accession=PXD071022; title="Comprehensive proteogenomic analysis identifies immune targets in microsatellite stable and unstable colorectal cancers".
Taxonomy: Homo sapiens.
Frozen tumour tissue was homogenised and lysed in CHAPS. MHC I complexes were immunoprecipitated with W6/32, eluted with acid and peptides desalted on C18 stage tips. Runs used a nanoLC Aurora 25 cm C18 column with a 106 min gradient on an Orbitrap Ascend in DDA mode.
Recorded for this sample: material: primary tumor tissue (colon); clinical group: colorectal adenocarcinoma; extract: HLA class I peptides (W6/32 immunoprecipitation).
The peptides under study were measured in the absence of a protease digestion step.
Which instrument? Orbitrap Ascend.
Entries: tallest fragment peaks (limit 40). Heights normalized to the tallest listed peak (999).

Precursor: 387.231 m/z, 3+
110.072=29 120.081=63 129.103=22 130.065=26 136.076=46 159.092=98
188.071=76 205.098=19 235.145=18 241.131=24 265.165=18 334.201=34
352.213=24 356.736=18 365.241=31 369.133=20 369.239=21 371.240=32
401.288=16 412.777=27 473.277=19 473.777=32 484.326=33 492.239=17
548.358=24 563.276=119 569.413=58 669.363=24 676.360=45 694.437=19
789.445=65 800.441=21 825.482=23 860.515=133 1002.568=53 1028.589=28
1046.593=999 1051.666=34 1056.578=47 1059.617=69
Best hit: LTRLLARMW
Confidence: 0.99
Formula: C53H90N16O11S
Calculated mass: 1158.6696 Da
Explained intensity: 60%
Backbone bonds with an ion: 8 of 8
Protein match: Nucleolar transcription factor 1 (UBTF, P17480)
Neutral mass: 1158.671 Da
Order not shown by the fragments: none
Fragment annotation: 205.098 [y1], 492.239 [y3], 563.276 [y4], 676.360 [y5], 789.445 [y6], 473.277 [y7^2], 1046.593 [y8], 371.240 [b3], 484.326 [b4], 412.777 [b7^2], 1028.589 [y8-H2O], 159.092 [imm(W)]